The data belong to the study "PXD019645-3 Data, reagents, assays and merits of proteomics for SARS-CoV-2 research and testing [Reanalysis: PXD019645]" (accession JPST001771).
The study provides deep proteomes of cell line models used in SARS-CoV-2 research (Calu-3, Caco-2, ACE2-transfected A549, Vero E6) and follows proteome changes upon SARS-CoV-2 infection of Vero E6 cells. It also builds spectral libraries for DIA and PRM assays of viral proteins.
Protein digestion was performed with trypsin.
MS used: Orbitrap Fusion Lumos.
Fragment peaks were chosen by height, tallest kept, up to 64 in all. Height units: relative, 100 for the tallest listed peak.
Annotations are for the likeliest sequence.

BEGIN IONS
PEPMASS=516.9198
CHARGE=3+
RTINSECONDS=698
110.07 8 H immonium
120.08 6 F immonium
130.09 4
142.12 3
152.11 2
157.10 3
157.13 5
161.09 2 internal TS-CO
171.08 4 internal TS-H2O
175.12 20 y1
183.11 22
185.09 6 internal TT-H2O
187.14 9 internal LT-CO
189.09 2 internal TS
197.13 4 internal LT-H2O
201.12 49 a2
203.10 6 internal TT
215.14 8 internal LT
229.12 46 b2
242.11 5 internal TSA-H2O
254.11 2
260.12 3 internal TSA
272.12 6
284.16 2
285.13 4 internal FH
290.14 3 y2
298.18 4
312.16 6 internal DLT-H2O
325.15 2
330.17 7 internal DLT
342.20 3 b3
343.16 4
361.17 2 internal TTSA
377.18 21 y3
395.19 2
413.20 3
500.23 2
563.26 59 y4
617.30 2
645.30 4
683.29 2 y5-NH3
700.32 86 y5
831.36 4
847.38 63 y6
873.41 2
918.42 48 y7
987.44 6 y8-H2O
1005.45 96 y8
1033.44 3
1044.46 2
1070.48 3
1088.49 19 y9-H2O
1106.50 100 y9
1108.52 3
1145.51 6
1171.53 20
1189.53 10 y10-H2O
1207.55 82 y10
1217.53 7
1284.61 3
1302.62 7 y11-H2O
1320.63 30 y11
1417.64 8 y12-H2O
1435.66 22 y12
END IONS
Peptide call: LDLTTSAFHWSDR - confident
Chemical formula: C69H101N19O22
Bond coverage: 12 of 12
Observed mass: 1547.738 Da